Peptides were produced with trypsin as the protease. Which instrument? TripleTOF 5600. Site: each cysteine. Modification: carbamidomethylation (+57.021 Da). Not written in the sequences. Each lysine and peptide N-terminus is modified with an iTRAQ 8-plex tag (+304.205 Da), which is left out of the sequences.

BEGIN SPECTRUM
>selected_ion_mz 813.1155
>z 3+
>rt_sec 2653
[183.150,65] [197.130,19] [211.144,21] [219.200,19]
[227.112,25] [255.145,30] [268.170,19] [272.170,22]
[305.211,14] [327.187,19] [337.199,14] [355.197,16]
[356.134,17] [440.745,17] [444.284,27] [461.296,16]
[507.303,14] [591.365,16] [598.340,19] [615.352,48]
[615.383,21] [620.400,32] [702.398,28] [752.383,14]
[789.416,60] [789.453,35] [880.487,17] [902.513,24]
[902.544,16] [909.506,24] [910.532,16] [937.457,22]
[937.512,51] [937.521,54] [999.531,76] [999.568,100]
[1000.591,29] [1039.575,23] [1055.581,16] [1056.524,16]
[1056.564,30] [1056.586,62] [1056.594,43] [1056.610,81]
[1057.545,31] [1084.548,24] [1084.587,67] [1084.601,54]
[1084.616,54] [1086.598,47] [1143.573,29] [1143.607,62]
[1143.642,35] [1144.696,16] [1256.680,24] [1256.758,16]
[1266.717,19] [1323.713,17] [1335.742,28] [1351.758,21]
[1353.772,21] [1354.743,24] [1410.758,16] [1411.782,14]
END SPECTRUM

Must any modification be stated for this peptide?
No reportable modification.

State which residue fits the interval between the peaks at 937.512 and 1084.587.
The gap comes to 147.075. The residue that fits is phenylalanine (F), residue mass 147.068.

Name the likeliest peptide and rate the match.
RFGGASGFPLGSPLSSPVFPR (confident)

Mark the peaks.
[(272.170, "y2"), (615.352, "y5"), (702.398, "y6"), (789.416, "y7"), (902.513, "y8"), (999.568, "y9"), (1086.598, "y10"), (1143.607, "y11"), (1256.680, "y12"), (1353.772, "y13"), (880.487, "b6"), (440.745, "b6++"), (937.512, "b7"), (1084.587, "b8"), (1351.758, "b11"), (255.145, "y2-NH3"), (598.340, "y5-NH3"), (1335.742, "y13-H2O"), (591.365, "b2-NH3"), (1056.586, "a8"), (355.197, "internal PLGS"), (305.211, "cleaved tag")]